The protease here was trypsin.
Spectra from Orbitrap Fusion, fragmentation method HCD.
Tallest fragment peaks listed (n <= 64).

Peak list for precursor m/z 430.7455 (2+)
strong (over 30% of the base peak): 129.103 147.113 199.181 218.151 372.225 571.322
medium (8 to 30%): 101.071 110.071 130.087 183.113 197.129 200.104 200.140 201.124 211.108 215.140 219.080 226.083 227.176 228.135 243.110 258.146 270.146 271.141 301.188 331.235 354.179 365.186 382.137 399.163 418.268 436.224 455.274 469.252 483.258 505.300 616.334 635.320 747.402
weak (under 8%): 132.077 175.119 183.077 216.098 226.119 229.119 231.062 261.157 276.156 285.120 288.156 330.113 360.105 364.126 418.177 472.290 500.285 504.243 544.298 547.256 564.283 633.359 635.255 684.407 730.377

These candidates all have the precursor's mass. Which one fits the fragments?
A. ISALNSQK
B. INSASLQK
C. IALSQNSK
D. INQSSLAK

D; INQSSLAK. Matched b and y ions per candidate: 3 for A, 4 for B, 2 for C and 8 for D.

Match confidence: 99%
Interpreted peaks: y1 +K = 147.113; y2 +A = 218.151; y3 +L = 331.235; y4 +S = 418.268; y5 +S = 505.300; y6 +Q = 633.359; y7 +N = 747.402; b2 +IN = 228.135; y1-H2O = 129.103; y1-NH3 = 130.087; y2-NH3 = 201.124; y6-NH3 = 616.334; y7-NH3 = 730.377; b2-NH3 = 211.108; a2 = 200.140; SSL-H2O internal = 270.146; SSL internal = 288.156; immonium Q = 101.071
Probably mixed in: LIAQAM[Oxidation]AK, 2+, precursor 431.25. Ions: b2 = 227.176; y3 = 365.186; y4 = 436.224; y5 = 564.283; y6 = 635.320